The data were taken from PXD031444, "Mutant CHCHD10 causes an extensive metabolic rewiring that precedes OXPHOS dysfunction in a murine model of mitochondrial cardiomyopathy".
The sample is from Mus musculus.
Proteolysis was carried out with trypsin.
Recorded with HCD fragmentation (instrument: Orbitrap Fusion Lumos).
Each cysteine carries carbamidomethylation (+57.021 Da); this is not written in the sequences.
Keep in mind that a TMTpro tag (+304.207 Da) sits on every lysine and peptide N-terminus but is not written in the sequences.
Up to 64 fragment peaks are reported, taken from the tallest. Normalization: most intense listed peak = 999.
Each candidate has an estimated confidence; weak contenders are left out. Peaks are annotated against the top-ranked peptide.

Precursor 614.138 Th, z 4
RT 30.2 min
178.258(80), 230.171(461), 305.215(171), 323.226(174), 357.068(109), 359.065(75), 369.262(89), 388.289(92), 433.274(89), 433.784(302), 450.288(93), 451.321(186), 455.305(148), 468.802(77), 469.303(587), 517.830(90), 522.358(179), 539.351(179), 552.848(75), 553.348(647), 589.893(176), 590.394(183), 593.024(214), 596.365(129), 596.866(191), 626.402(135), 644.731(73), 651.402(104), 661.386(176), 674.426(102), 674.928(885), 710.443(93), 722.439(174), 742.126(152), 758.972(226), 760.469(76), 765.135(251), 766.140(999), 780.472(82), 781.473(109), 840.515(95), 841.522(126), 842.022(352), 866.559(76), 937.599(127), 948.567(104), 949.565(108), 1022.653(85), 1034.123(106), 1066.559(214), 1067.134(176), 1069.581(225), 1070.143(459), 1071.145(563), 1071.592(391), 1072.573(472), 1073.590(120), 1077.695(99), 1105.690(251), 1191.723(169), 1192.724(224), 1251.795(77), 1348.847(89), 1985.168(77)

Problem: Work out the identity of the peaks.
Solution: 451.321: y1 +K; 522.358: y2 +A; 651.402: y3 +E; 722.439: y4 +A; 1251.795: y6 +PK; 626.402: y6++; 1348.847: y7 +P; 674.928: y7++; 450.288: y7+++; 710.443: y8++ +A; 758.972: y9++ +P; 369.262: b1++ +K; 866.559: b2 +E; 433.784: b2++; 937.599: b3 +A; 469.303: b3++; 517.830: b4++ +P; 1105.690: b5 +A; 553.348: b5++; 644.731: b10+++; 1077.695: a5; 305.215: tag ion

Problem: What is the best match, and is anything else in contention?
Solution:
1. KEAPAPPKAEAK - very strong

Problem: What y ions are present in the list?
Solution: y1, y2, y3, y4, y6, y7, y8 and y9.

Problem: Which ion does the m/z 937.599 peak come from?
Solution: m/z 937.599, ion b3, the first 3 residues (KEA), charge 1+.

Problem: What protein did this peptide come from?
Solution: Large ribosomal subunit protein uL23 (Rpl23a, P62751), residues 7 to 18.

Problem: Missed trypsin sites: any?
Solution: Count: 2. Location: after K1 and K8.